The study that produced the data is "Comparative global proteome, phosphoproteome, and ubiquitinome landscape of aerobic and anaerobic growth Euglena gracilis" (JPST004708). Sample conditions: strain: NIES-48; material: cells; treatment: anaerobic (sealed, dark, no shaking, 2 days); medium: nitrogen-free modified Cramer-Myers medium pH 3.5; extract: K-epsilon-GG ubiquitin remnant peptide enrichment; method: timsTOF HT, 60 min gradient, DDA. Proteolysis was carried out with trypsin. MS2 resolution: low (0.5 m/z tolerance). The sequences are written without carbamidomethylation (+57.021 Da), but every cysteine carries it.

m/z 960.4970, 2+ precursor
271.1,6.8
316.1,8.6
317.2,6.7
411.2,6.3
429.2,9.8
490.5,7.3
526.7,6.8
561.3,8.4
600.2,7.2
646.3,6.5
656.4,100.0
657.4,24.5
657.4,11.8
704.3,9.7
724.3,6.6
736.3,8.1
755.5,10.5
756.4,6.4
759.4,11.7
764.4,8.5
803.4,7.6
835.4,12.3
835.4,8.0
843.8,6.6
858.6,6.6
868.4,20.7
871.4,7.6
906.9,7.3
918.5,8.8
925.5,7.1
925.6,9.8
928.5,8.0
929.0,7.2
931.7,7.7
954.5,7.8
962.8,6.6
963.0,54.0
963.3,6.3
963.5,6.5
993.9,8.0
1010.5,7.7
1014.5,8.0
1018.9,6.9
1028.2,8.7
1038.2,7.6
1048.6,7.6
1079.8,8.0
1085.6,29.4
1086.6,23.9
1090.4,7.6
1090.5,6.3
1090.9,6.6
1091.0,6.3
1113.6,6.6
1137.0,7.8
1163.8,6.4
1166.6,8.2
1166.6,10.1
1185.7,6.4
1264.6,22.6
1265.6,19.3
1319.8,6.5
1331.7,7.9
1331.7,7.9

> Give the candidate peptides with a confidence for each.
1. LAMLCM(ox)VGCIVPELLGK - confident, 99%

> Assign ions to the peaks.
m/z 317.2: y3
m/z 656.4: y6
m/z 755.5: y7
m/z 1085.6: y10
m/z 1331.7: y12
m/z 316.1: b3
m/z 429.2: b4
m/z 736.3: b6
m/z 835.4: b7
m/z 1264.6: b11
m/z 1010.5: y9-H2O
m/z 1166.6: y11-H2O
m/z 411.2: b4-H2O
m/z 561.3: a5
m/z 868.4: y15^2 or y8
m/z 657.4: y6 13C
m/z 756.4: y7 13C
m/z 1086.6: y10 13C
m/z 1265.6: b11 13C

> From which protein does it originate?
Chloroplast light-harvesting complex I protein Lhca1 (A4QPI5), residues 582 to 598; number of other genes with the same peptide: 2.

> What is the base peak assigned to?
m/z: 656.4 | Ion: y6 | Description: the last 6 residues (PELLGK), charge 1+